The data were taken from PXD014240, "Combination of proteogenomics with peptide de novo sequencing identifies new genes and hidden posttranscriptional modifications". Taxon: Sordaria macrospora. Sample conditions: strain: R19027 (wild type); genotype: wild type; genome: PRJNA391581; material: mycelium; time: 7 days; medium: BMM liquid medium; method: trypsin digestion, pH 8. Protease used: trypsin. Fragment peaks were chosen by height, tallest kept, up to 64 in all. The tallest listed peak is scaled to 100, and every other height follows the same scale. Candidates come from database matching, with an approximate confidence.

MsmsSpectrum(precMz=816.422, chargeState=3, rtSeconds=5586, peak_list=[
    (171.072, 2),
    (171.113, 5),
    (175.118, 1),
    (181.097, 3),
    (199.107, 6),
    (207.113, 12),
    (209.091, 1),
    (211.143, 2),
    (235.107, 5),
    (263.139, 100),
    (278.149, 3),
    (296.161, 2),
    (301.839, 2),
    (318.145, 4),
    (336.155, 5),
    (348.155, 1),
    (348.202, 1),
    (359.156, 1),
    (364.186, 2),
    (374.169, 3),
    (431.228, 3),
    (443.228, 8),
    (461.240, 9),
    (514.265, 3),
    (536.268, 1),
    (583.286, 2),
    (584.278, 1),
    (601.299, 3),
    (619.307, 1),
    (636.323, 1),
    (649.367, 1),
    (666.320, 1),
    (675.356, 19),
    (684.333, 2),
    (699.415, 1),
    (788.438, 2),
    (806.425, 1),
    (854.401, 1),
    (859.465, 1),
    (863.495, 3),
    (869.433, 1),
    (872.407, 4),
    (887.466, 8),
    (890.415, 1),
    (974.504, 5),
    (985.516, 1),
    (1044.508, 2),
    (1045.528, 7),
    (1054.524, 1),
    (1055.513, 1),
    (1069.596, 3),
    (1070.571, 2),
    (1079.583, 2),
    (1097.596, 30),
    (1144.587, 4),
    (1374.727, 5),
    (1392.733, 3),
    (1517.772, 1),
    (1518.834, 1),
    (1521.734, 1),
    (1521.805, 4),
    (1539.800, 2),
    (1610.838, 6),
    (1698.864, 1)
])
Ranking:
1. SFTLSTLHPLPPTFASTSTPTPF: almost certain, 99%
PTMs: none | Elemental formula: C115H171N25O34 | Share of listed intensity explained: 76% | Bond coverage: 11 of 22 | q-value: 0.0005 | Taxon: Sordaria macrospora | Peptide ends: one end was not made by the enzyme
Assigned peaks:
* 263.139 = y2
* 1097.596 = b10
* 207.113 = a2
* 461.240 = y4
* 443.228 = y4-H2O
* 887.466 = b8
* 1610.838 = b15
* 199.107 = PT internal
* 235.107 = b2
* 336.155 = b3
* 1374.727 = b13-H2O
* 171.113 = PT-CO internal
* 318.145 = b3-H2O
* 1521.805 = b14-H2O
* 601.299 = PPTFAS internal
* 1392.733 = b13
* 1069.596 = a10
* 431.228 = b4-H2O
* 278.149 = PPT-H2O internal
* 514.265 = PPTFA internal
* 181.097 = PT-H2O internal
* 296.161 = PPT internal
* 211.143 = PL internal
* 1539.800 = b14
* 364.186 = y3
* 1079.583 = b10-H2O
* 859.465 = a8
* 348.202 = LHP internal
* 890.415 = y9-H2O
* 536.268 = b5
* 619.307 = b6-H2O
* 1055.513 = y10